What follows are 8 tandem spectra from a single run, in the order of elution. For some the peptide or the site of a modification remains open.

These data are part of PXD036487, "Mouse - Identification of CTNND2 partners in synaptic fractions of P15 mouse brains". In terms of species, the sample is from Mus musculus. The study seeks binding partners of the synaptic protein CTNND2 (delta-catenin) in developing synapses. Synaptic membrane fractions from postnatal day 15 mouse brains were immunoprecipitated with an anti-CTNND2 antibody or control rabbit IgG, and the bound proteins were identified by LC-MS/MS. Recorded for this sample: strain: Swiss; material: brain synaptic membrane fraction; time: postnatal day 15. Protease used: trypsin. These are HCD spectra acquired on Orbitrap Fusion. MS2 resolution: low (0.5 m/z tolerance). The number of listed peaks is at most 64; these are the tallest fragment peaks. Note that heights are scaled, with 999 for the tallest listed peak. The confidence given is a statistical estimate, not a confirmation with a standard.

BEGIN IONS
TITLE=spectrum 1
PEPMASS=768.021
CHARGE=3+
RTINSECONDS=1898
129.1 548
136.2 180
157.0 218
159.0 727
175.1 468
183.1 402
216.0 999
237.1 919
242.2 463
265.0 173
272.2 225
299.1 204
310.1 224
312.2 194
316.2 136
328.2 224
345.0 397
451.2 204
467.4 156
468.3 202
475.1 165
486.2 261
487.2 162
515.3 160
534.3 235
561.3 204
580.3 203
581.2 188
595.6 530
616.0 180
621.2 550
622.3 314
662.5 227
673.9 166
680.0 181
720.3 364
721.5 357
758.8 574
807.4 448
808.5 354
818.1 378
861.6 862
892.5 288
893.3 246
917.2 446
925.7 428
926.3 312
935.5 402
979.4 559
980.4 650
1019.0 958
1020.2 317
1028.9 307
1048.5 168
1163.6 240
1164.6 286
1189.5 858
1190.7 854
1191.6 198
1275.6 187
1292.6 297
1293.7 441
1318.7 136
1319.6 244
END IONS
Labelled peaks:
y1	175.1
y2	312.2
y11	1275.6
y15++	818.1
y17++	926.3
y18++	1019.0
b2	265.0
b3	451.2
a2	237.1
y1-H2O or y2++	157.0
y4 or b4	580.3
y12-H2O++ or y18+++	680.0
y16++ or b16++	861.6
immonium Y	136.2
immonium W	159.0
Plausible peptides:
1. TYWESNGSTGSHSITLHMHR selected as M+1: 90%
Molecular formula: C98H145N31O32S

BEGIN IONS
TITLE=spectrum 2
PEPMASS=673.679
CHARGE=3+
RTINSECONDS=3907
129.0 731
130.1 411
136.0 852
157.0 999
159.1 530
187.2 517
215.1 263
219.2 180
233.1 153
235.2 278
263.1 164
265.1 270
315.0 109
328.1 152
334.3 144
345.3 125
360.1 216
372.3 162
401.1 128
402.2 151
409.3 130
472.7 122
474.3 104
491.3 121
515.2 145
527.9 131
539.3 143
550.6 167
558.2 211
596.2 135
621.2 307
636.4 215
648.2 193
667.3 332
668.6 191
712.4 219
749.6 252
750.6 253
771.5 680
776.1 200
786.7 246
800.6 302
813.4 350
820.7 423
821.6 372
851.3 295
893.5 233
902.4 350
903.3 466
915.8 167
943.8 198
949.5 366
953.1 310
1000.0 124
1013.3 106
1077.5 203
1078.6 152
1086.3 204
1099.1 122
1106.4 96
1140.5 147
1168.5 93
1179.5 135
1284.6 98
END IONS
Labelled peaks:
y3	409.3
y5	636.4
y6	749.6
y7	820.7
y8	949.5
y9	1077.5
y9++	539.3
y10++	621.2
y13++	771.5
y15++	902.4
y16++	953.1
b2	215.1
a2	187.2
y9+++ or b3-H2O	360.1
precursor-H2O+++	667.3
immonium Y	136.0
y9 isotope	1078.6
Plausible peptides:
1. LTYVEGDYKEALNIYAR selected as M+1: 99%
Molecular formula: C92H140N22O29

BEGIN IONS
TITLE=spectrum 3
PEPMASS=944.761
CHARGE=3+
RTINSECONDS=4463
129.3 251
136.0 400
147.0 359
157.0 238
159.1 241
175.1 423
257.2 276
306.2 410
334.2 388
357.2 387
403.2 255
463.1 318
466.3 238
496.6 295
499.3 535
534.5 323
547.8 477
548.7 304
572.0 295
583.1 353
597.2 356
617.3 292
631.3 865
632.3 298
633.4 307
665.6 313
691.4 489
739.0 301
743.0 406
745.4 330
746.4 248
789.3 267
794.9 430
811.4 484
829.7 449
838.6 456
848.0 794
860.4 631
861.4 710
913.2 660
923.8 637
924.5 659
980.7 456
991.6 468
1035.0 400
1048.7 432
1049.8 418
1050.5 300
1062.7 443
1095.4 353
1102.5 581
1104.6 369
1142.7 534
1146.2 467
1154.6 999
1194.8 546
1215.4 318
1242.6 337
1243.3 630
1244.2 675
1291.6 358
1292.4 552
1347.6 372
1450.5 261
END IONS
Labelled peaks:
y1	147.0
y3	403.2
y4	534.5
y5	631.3
y6	745.4
y7	860.4
y9	1102.5
y12	1347.6
y13	1450.5
b2	159.1
b5	466.3
b14++	691.4
b15++	743.0
b17++	829.7
b24++	1215.4
y2-H2O	257.2
y5 isotope	632.3
Plausible peptides:
1. ASHLGSELGGTEELCCAAELDNPMQQK selected as M+1: 99%
Molecular formula: C115H187N33O44S3

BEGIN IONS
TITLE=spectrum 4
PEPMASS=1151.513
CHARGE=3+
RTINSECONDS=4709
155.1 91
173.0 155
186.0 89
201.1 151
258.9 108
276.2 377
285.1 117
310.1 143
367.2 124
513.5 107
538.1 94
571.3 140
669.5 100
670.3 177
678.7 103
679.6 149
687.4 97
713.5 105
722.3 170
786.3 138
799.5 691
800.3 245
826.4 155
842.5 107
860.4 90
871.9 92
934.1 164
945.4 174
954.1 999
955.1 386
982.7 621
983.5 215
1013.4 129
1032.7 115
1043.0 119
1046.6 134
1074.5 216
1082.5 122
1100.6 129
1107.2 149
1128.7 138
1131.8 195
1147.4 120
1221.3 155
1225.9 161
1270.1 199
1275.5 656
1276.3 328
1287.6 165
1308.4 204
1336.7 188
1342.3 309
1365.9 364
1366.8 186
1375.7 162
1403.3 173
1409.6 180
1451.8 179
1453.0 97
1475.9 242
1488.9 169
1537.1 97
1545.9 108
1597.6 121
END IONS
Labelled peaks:
y2	276.2
y7	945.4
y12++	722.3
y14	1597.6
y14++	799.5
y17++	954.1
y18++	982.7
y20++	1082.5
b9	1074.5
b12	1287.6
y29-H2O++	1545.9
b9++ or y4	538.1
Plausible peptides:
1. ERGWSGNTWGGVSIGPPDPGPNGETYEDFDTR selected as M+2: 85%
Molecular formula: C150H212N42O53

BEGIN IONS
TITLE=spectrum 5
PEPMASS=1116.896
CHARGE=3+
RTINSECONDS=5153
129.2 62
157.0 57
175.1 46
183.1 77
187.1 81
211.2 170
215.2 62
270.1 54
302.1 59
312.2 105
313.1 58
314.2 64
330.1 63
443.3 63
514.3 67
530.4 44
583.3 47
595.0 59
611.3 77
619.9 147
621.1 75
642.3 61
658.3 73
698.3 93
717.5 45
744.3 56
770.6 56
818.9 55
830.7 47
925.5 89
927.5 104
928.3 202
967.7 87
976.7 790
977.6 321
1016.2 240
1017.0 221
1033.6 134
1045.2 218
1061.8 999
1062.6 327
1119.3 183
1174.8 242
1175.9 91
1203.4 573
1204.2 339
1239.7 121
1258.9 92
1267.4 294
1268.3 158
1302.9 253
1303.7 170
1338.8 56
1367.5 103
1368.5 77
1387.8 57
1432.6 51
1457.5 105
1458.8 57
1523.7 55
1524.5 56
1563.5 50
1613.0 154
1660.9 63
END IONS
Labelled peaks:
y1	175.1
y6	698.3
y15++	818.9
y17++	928.3
y18++	976.7
y20++	1061.8
y22++	1174.8
y23++	1203.4
y24++	1267.4
y25++	1302.9
y26++	1367.5
y29++	1523.7
y29+++	1016.2
y30+++	1045.2
b2	215.2
b3	302.1
b7	744.3
b19++	927.5
b9-H2O	925.5
a2	187.1
b28+++ or y18-H2O++	967.7
Plausible peptides:
1. TLSPSEEAQGLLGLPSMAAEVEAPRDHLAAMR selected as M+1: 90%
Molecular formula: C142H235N41O48S2

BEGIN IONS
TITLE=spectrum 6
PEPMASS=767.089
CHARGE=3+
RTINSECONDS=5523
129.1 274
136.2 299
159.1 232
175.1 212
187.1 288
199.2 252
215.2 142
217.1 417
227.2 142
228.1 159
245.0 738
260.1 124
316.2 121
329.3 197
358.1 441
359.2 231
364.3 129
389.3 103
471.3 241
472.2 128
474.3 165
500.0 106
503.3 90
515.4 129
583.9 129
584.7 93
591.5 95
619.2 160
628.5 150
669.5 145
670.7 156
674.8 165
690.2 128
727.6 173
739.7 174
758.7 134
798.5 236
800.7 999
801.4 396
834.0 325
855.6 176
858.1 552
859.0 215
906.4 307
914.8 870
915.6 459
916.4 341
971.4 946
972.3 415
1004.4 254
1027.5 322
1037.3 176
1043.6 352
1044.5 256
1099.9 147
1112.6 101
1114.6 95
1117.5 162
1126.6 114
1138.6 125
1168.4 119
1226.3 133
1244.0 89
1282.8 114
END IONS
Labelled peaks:
y1	175.1
y4	515.4
y5	628.5
y6	727.6
y6++	364.3
y13++	800.7
y14++	858.1
y15++	914.8
y17++	1027.5
b2	245.0
b3	358.1
b4	471.3
a2	217.1
y8 or y16++	971.4
immonium W	159.1
Plausible peptides:
1. DELLLDWRQSADEVIVKLR selected as M+1: 99%
Molecular formula: C102H168N28O32

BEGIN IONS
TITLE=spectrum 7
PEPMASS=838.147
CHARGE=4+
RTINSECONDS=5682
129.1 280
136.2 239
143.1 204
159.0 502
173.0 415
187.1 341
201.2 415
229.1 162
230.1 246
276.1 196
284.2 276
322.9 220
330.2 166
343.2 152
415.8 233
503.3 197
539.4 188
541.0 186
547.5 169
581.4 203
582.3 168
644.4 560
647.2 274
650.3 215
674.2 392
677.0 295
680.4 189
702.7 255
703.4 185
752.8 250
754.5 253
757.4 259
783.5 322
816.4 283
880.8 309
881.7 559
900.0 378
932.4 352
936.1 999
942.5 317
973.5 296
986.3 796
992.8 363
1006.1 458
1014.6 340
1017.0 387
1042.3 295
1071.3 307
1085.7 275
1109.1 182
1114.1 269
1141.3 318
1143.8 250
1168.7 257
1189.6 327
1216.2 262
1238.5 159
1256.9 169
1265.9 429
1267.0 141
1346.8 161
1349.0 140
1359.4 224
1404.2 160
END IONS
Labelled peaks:
y4	547.5
y5	644.4
y5++	322.9
y6++	415.8
y9	1189.6
y11++	680.4
y22++	1265.9
y24+++	936.1
y26+++	992.8
b2	201.2
b13++	702.7
y1-H2O	129.1
b3-H2O	284.2
b21-H2O++	1071.3
a2	173.0
a12	1238.5
immonium W	159.0
Plausible peptides:
1. LSTAGLFQTDCEHADSLAQAVEDDWPPFRK selected as M+2: 80%
2. LSTAGLFQTDCEHADSLAQ[+0.9840]AVEDDWPPFRK selected as M+1: 10%

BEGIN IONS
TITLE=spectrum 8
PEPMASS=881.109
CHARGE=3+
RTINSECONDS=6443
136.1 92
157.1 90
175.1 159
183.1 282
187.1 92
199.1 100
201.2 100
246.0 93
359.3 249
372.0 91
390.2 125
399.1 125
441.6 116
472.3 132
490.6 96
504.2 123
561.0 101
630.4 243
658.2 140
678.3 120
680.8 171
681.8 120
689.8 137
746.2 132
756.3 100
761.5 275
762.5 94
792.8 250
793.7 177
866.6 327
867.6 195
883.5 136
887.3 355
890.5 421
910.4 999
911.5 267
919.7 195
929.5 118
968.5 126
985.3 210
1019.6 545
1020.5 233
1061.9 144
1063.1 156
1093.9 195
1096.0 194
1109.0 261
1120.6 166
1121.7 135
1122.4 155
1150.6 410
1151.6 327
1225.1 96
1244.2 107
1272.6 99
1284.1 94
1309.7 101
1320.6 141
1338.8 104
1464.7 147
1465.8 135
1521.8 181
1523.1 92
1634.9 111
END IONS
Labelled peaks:
y1	175.1
y3	359.3
y4	472.3
y6	630.4
y7	761.5
y8	890.5
y9	1019.6
y10	1150.6
y12	1320.6
y14	1464.7
y15	1521.8
y16	1634.9
y17++	866.6
b2	187.1
b10	910.4
b12	1120.6
b12++	561.0
b16++	689.8
y1-H2O	157.1
b16-H2O++	680.8
b26-H2O++	1225.1
y7 isotope	762.5
b10 isotope	911.5
y9 isotope	1020.5
b12 isotope	1121.7
y10 isotope	1151.6
y14 isotope	1465.8
Plausible peptides:
1. ADAGRGN[+0.9840]GPLPLGGSGLMEEMSALLAR: 90%
Molecular formula: C110H185N33O38S2